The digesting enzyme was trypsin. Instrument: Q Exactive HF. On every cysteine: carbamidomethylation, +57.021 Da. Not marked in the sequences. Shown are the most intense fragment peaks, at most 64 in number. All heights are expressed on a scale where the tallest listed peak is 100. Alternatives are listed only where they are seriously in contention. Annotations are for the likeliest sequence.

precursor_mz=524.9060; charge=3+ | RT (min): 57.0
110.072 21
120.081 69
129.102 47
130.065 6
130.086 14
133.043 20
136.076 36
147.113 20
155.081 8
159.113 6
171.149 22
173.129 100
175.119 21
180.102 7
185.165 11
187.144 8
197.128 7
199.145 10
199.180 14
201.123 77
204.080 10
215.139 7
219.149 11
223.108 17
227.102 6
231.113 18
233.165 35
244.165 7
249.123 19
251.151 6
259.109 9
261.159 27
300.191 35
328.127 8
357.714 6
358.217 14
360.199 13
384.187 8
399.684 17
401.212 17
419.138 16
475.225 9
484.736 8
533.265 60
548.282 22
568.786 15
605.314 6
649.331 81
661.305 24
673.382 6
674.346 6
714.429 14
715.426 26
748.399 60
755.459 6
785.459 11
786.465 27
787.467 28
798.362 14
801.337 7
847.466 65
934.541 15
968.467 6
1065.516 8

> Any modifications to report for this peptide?
Negative.

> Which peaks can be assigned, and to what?
175.119 [y1+ +R] | 360.199 [y3+ +AN] | 475.225 [y4+ +D] | 661.305 [y5+ +W] | 798.362 [y6+ +H] | 399.684 [y6++] | 968.467 [y8+ +GL] | 484.736 [y8++] | 1065.516 [y9+ +P] | 533.265 [y9++] | 568.786 [y10++ +A] | 259.109 [b2-H2O+] | 419.138 [b3-H2O+] | 249.123 [a2+] | 110.072 [immonium H] | 120.081 [immonium F] | 133.043 [immonium C(cam)]

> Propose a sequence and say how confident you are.
#1 EFCAPGLHWDANR	confident

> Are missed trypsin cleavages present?
None were missed.

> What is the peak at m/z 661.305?
The ion observed at m/z 661.305 is y5+. It represents the last 5 residues (WDANR), charge 1+.

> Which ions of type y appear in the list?
y1, y3, y4, y5, y6, y8, y9 and y10.

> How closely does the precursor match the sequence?
Since the calculated m/z is 524.9053, the error works out to +1.4 ppm.